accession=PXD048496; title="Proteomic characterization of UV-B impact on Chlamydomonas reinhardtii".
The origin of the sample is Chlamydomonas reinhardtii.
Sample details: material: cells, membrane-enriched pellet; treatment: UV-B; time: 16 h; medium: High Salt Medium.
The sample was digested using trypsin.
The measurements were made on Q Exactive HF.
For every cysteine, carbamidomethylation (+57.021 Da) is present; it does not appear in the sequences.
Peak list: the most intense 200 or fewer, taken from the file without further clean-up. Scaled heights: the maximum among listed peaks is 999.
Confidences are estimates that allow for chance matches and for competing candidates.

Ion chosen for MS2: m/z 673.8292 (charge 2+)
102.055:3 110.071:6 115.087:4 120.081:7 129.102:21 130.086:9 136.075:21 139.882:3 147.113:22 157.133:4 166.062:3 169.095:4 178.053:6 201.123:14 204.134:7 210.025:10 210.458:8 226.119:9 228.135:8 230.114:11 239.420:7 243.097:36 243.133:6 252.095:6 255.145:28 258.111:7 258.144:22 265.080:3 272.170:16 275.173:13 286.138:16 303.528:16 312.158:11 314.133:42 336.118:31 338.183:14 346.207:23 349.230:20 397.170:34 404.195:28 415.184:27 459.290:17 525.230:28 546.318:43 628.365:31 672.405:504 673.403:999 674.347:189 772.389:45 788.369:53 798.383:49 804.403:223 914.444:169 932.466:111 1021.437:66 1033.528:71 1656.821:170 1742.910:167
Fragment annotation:
* 102.055 = imm. E
* 129.102 = y1-H2O
* 130.086 = y1-NH3
* 147.113 = y1
* 201.123 = internal-SL
* 230.114 = internal-TQ
* 243.097 = b2
* 258.144 = y2-NH3
* 275.173 = y2
* 286.138 = a3
* 314.133 = b3
* 338.183 = y6^2
* 346.207 = y3
* 397.170 = b4-H2O
* 415.184 = b4
* 459.290 = y4
* 525.230 = b5-H2O
* 546.318 = y5
* 804.403 = y7
* 914.444 = y8-H2O
* 932.466 = y8
* 1033.528 = y9
Candidates, best first:
1. (fo)-VDATQEESLAQK (good, 90%)
Modified residues: formylation on the N-terminus; Chemical formula: C55H91N15O24; Calculated mass: 1345.6361 Da; Cleavages seen: 10 of 11; From protein: Protein disulfide-isomerase (PDI, O48949); Organism: Chlamydomonas reinhardtii; Neutral mass: 1345.644 Da; Order not fixed by the main ion series: V1-D2